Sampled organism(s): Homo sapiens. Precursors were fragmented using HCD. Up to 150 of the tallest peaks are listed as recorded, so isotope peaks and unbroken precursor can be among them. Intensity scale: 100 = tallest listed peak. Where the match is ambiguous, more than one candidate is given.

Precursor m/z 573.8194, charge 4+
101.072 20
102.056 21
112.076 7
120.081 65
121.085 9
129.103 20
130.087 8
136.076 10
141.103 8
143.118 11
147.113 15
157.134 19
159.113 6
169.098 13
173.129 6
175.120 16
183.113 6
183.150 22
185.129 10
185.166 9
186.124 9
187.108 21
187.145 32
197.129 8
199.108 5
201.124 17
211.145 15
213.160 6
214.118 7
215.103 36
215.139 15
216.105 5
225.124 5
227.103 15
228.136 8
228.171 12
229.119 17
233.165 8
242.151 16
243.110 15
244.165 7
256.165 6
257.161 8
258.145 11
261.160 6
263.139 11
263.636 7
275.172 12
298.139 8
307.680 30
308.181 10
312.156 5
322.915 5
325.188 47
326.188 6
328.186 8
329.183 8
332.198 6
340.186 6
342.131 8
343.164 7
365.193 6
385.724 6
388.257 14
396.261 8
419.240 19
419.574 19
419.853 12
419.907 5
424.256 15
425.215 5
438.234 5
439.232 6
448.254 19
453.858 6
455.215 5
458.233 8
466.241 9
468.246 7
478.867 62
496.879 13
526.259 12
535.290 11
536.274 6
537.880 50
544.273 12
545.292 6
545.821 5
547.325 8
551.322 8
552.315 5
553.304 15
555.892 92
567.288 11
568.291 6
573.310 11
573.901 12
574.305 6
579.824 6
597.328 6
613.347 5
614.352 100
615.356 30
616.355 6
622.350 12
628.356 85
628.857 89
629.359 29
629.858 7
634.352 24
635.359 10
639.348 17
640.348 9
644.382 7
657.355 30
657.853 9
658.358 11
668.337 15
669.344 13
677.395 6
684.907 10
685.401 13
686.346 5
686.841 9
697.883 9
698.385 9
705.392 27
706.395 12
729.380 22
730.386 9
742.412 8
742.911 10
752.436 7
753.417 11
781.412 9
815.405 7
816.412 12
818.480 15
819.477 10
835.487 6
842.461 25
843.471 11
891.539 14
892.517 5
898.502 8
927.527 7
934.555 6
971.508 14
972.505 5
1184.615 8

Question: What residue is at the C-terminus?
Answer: Lysine, i.e. K.

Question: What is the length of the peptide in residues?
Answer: Its length is 20 residues.

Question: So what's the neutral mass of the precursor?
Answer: Applying (m/z − 1.00728) × 4 yields 2291.248 Da.

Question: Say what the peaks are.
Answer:
101.072 → immonium Q
102.056 → immonium E
129.103 → y1-H2O
130.087 → y1-NH3
147.113 → y1
187.145 → a2
197.129 → b2-H2O
215.139 → b2
257.161 → y2-H2O
258.145 → y2-NH3
275.172 → y2
307.680 → y5++
308.181 → y5++ iso1
312.156 → b3-NH3
325.188 → internal-PLN
326.188 → internal-PLN iso1
329.183 → b3
340.186 → internal-PEI
342.131 → internal-DPE
343.164 → internal-NVE
365.193 → y6++
388.257 → y3
424.256 → internal-PLNV
439.232 → b4-H2O
455.215 → internal-EIDP
468.246 → internal-PEIQ
526.259 → b5-H2O
544.273 → b5
553.304 → internal-PLNVE
597.328 → y5-NH3
614.352 → y5
615.356 → y5 iso1
616.355 → y5 iso2
629.359 → a6
639.348 → b6-H2O
640.348 → b6-H2O iso1
657.355 → b6
658.358 → b6 iso1
697.883 → y12++
698.385 → y12++ iso1
729.380 → y6
730.386 → y6 iso1
752.436 → b7-H2O
753.417 → b7-NH3
842.461 → y7
843.471 → y7 iso1
898.502 → b8
971.508 → y8
972.505 → y8 iso1
1184.615 → y10

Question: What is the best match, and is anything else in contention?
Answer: TINQSLLQPLNVEIDPEIQK (0.99)

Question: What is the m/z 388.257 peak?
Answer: The signal at m/z 388.257 corresponds to y3, namely the last 3 residues (IQK), charge 1+.

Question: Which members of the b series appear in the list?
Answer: b2, b3, b5, b6 and b8.

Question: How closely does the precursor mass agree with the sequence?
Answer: +4.9 ppm, based on a calculated m/z of 573.8166.